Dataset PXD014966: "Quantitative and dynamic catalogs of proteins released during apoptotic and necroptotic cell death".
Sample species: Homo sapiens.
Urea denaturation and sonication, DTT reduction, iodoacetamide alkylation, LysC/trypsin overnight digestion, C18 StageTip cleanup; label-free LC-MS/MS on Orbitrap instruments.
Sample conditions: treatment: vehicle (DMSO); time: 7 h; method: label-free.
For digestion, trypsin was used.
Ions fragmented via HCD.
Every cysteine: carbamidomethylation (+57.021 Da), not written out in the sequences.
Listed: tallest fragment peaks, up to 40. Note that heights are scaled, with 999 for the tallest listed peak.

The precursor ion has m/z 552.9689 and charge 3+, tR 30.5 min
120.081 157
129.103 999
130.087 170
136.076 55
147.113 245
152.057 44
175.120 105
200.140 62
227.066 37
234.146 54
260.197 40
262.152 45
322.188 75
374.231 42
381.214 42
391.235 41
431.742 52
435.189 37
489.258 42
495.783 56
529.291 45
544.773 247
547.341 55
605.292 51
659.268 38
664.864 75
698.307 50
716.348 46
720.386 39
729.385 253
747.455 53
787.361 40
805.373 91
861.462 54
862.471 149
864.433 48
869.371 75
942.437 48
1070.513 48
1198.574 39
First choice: AKEELERQAVDQIK
Reliability: 0.90
Modifications: none
Chemical formula: C70H121N21O25
Bonds covered: 5 of 13
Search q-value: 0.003
Taxon: Homo sapiens
Interpreted peaks:
y1-18	129.10
y1-17	130.09
y1	147.11
b2	200.14
y2	260.20
y13^3	529.29
y11^2	664.86
y12-18^2	720.39
y12^2	729.39